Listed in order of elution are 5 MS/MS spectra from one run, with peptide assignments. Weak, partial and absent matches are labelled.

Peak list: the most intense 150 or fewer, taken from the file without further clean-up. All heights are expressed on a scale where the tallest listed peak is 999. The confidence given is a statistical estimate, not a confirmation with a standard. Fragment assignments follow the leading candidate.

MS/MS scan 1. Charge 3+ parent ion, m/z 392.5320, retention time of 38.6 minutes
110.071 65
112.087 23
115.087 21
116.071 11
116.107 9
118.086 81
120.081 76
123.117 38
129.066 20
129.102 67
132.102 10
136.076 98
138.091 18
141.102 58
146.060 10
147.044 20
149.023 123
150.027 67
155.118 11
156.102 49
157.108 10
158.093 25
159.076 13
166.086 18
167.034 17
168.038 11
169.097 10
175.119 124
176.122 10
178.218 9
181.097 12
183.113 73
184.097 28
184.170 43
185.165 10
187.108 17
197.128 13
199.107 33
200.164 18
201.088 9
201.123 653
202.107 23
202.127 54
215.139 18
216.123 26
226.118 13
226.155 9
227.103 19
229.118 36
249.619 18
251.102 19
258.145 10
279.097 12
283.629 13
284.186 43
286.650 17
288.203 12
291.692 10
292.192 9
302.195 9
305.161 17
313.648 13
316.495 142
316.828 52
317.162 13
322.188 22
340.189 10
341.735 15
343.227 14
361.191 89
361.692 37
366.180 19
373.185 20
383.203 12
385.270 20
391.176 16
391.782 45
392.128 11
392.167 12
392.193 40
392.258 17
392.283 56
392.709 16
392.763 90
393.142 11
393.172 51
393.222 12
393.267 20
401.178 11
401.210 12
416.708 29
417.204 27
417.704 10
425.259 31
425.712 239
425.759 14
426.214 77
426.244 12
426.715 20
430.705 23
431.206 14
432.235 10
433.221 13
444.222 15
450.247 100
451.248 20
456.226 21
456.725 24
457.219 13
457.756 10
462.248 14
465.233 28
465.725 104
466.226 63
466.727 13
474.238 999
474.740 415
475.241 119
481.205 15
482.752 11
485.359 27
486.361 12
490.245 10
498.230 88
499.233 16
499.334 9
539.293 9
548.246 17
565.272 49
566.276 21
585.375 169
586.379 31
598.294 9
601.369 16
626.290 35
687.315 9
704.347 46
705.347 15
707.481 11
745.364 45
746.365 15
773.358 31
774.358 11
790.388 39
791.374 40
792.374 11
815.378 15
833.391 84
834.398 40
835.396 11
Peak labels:
  175.119 y1 +R
  322.188 y2 +F
  450.247 y3 +Q
  565.272 y4 +D
  361.191 y5²⁺ +R
  425.712 y6²⁺ +E
  474.238 y7²⁺ +P
  316.495 y7³⁺
  229.118 b2 +DL
  157.108 y1-H2O
  158.093 y1-NH3
  305.161 y2-NH3
  432.235 y3-H2O
  433.221 y3-NH3
  548.246 y4-NH3
  704.347 y5-NH3
  833.391 y6-NH3
  416.708 y6-H2O²⁺
  465.233 y7-H2O²⁺
  465.725 y7-NH3²⁺
  201.123 a2
  199.107 int(PE-CO)
  227.103 int(PE)
  340.189 int(LPE)
  383.203 int(PER)
  401.178 int(ERD)
  498.230 int(PERD)
  626.290 int(PERDQ)
  773.358 int(PERDQF)
  112.087 imm(R-NH3)
  120.081 imm(F)
  176.122 y1 M+1
  202.127 a2 M+1
  316.828 y7³⁺ M+1
  317.162 y7³⁺ M+2
  361.692 y5²⁺ M+1
  426.214 y6²⁺ M+1
  426.715 y6²⁺ M+2
  451.248 y3 M+1
  466.226 y7-NH3²⁺ M+1
  466.727 y7-NH3²⁺ M+2
  474.740 y7²⁺ M+1
  475.241 y7²⁺ M+2
  499.233 int(PERD) M+1
  566.276 y4 M+1
  705.347 y5-NH3 M+1
  774.358 int(PERDQF) M+1
  834.398 y6-NH3 M+1
  835.396 y6-NH3 M+2
Putative IDs: {"DLPERDQFR": "99%"}
Formula: C50H78N16O17
Theoretical neutral mass: 1174.5731 Da
Precursor neutral mass: 1174.574 Da

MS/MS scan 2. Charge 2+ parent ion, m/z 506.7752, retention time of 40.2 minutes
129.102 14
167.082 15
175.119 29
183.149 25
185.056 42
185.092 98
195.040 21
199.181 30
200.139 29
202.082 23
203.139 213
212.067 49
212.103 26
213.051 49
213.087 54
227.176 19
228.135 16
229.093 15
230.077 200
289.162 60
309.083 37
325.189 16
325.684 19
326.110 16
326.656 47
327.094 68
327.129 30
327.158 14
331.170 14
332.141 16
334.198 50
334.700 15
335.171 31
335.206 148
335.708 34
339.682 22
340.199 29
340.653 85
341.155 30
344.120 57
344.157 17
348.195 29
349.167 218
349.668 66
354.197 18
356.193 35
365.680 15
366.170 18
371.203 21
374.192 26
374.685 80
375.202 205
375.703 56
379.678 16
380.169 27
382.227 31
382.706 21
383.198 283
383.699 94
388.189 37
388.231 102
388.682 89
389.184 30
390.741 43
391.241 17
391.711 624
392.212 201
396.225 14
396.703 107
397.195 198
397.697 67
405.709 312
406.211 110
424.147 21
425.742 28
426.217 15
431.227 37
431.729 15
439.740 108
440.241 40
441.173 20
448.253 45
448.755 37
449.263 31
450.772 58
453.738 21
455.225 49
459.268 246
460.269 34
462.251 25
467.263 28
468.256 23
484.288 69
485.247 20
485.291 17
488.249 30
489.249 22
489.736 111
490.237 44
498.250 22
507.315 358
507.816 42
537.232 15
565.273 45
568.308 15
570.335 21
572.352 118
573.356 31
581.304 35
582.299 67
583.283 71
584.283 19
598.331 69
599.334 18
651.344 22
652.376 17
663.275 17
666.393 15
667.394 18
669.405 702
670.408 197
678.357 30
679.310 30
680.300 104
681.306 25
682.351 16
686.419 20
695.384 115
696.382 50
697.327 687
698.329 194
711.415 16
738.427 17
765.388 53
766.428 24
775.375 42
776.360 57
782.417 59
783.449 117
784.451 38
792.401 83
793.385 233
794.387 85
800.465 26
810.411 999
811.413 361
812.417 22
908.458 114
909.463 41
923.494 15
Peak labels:
  203.139 y2 +IA
  686.419 y6
  800.465 y7 +N
  449.263 y8²⁺ +P
  213.087 b2 +DP
  327.129 b3 +N
  455.225 b4 +K
  583.283 b5 +Q
  697.327 b6 +N
  349.167 b6²⁺
  810.411 b7 +L
  405.709 b7²⁺
  923.494 b8 +I
  462.251 b8²⁺
  565.273 b5-H2O
  679.310 b6-H2O
  680.300 b6-NH3
  340.653 b6-NH3²⁺
  792.401 b7-H2O
  793.385 b7-NH3
  396.703 b7-H2O²⁺
  397.195 b7-NH3²⁺
  453.738 b8-NH3²⁺
  185.092 a2
  782.417 a7
  199.181 int(LI-CO)
  200.139 int(NL-CO)
  212.103 int(PN)
  227.176 int(LI)
  228.135 int(NL)
  340.199 int(PNK)
  356.193 int(QNL)
  371.203 int(NKQ)
  468.256 int(PNKQ)
  484.288 int(KQNL)
  485.247 int(NKQN)
  582.299 int(PNKQN)
  695.384 int(PNKQNL)
  341.155 b6-NH3²⁺ M+1
  349.668 b6²⁺ M+1
  397.697 b7-NH3²⁺ M+1
  406.211 b7²⁺ M+1
  485.291 int(KQNL) M+1
  584.283 b5 M+1
  681.306 b6-NH3 M+1
  696.382 int(PNKQNL) M+1
  698.329 b6 M+1
  794.387 b7-NH3 M+1
  811.413 b7 M+1
  812.417 b7 M+2
Putative IDs: {"DPNKQNLIA": "98%"}
Formula: C43H73N13O15
Theoretical neutral mass: 1011.5349 Da
Precursor neutral mass: 1011.536 Da
Looks chimeric with: DNNPLAVNR, 2+, precursor 506.76. Ions: y1 175.119, b2 230.077, y2 289.162, b3 344.120, y3 388.231, b4 441.173, y4 459.268, y5 572.352, y6 669.405, y7 783.449

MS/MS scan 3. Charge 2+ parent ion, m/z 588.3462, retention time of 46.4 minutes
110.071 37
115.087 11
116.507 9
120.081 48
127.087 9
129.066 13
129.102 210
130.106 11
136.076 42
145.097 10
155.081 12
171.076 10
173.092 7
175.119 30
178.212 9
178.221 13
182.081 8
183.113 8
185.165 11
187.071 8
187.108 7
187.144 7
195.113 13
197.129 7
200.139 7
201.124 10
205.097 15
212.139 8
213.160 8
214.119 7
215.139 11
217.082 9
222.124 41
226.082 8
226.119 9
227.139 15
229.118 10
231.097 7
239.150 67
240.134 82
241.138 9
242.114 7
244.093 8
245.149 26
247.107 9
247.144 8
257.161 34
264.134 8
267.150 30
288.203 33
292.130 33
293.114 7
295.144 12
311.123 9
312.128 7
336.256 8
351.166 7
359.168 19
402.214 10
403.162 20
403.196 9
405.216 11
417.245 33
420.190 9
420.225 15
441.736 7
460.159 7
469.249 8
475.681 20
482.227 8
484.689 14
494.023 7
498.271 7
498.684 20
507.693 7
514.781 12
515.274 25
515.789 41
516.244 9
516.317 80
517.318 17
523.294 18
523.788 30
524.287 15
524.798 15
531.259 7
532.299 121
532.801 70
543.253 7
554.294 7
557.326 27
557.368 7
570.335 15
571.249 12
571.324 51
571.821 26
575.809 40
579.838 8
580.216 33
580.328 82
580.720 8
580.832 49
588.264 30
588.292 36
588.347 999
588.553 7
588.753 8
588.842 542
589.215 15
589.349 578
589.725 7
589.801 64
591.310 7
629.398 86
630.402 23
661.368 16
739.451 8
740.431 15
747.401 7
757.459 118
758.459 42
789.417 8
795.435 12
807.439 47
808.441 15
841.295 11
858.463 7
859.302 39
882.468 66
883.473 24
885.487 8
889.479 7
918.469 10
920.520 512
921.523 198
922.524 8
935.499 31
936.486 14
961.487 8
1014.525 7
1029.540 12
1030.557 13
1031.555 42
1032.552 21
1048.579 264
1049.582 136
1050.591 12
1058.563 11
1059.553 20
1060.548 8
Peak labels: no ion series assigned
Putative IDs: unidentified
Precursor neutral mass: 1174.678 Da
Part of the spectrum fits: KQYQIVERI, 2+, precursor 588.84. Ions: b2 257.161, y2 288.203, y3 417.245, b3 420.225, y4 516.317, y5 629.398, b5 661.368, y6 757.459, b7 889.479, y7 920.520, y8 1048.579

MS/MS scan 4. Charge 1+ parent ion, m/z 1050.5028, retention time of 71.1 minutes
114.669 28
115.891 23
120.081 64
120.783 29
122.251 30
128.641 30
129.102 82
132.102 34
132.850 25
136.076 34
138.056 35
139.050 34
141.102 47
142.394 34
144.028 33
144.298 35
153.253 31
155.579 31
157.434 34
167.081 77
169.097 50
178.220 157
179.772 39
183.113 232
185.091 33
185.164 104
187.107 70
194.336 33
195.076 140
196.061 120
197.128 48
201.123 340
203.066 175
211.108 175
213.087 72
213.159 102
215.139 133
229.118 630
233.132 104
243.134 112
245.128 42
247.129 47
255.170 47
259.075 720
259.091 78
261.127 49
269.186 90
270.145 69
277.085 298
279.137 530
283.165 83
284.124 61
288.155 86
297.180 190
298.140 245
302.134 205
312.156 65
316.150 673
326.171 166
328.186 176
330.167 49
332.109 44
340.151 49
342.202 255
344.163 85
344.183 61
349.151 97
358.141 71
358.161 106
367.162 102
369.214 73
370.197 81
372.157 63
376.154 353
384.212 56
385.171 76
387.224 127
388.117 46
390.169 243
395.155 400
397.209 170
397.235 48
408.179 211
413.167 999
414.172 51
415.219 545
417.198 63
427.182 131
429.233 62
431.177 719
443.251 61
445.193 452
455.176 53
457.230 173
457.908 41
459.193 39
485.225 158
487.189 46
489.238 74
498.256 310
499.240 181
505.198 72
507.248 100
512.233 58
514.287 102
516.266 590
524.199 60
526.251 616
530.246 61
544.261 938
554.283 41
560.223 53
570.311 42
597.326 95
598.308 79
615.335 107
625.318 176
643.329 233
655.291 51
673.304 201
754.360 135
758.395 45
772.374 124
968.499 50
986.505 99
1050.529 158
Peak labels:
  132.102 y1 +I
  279.137 y2 +M(ox)
  408.179 y3 +E
  507.248 y4 +V
  229.118 b2 +EV
  316.150 b3 +S
  431.177 b4 +D
  544.261 b5 +L
  643.329 b6 +V
  772.374 b7 +E
  215.139 y2-CH4SO
  261.127 y2-H2O
  344.183 y3-CH4SO
  390.169 y3-H2O
  443.251 y4-CH4SO
  489.238 y4-H2O
  758.395 y7-CH4SO
  413.167 b4-H2O
  526.251 b5-H2O
  625.318 b6-H2O
  754.360 b7-H2O
  201.123 a2
  288.155 a3
  516.266 a5
  615.335 a6
  986.505 parent-CH4SO
  284.124 int(VSD-H2O)
  302.134 int(VSD)
  328.186 int(DLV)
  342.202 int(LVE)
  358.141 int(VEM(ox)-H2O)
  376.154 int(VEM(ox))
  415.219 int(VSDL)
  457.230 int(DLVE)
  414.172 b4-H2O M+1
Putative IDs: {"EVSDLVEM(ox)I": "98%"}
Formula: C44H75N9O18S
Theoretical neutral mass: 1049.4951 Da
Precursor neutral mass: 1049.496 Da

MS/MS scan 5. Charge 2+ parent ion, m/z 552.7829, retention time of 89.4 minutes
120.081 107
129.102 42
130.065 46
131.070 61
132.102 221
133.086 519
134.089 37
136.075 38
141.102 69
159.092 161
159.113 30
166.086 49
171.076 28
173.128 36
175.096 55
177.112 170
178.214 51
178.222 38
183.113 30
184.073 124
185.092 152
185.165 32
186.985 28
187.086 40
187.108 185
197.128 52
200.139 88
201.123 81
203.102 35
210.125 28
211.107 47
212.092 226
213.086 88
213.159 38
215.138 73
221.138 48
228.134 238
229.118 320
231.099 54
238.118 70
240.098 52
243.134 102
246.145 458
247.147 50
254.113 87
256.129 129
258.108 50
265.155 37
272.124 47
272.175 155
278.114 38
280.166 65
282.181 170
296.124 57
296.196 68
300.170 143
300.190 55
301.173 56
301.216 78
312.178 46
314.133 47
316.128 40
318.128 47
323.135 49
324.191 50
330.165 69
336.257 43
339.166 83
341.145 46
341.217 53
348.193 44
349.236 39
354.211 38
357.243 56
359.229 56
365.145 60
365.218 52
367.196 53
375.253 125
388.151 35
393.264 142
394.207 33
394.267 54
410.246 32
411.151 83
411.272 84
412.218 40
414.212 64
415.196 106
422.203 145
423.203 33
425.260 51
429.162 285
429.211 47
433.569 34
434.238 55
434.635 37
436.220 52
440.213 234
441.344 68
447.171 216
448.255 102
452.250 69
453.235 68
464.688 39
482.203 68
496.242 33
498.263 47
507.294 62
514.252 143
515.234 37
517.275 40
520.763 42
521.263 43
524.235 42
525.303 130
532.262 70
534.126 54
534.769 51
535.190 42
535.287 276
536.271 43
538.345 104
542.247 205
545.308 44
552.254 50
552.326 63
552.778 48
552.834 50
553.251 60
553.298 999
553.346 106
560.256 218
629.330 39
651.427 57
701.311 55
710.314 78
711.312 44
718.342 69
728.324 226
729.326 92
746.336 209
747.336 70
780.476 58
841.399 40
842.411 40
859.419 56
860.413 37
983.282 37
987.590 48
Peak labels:
  132.102 y1 +I
  246.145 y2 +N
  359.229 y3 +I
  545.308 y4 +W
  231.099 b2 +ET
  447.171 b4 +TD
  560.256 b5 +I
  746.336 b6 +W
  859.419 b7 +I
  228.134 y2-H2O
  229.118 y2-NH3
  341.217 y3-H2O
  213.086 b2-H2O
  314.133 b3-H2O
  429.162 b4-H2O
  542.247 b5-H2O
  728.324 b6-H2O
  203.102 a2
  532.262 a5
  718.342 a6
  552.778 parent²⁺
  318.128 int(TTD)
  330.165 int(TDI)
  414.212 int(WIN)
  415.196 int(DIW)
  159.092 imm(W)
  247.147 y2 M+1
  729.326 b6-H2O M+1
  747.336 b6 M+1
Putative IDs: {"ETTDIWINI": "95%"}
Formula: C50H77N11O17
Theoretical neutral mass: 1103.5499 Da
Precursor neutral mass: 1103.551 Da

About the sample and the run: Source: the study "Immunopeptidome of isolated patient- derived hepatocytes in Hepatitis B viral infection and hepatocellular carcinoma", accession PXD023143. The sample was sourced from Homo sapiens. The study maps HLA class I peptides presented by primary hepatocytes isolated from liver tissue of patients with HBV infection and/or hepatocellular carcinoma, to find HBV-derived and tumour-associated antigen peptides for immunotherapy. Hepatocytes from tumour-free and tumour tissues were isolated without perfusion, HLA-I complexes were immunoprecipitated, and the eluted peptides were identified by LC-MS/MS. Recorded for this sample: extract: HLA-I bound peptides (immunoprecipitation). No protease step here; the peptides were measured undigested. Instrument used: Orbitrap Fusion Lumos. Fragmentation used: HCD.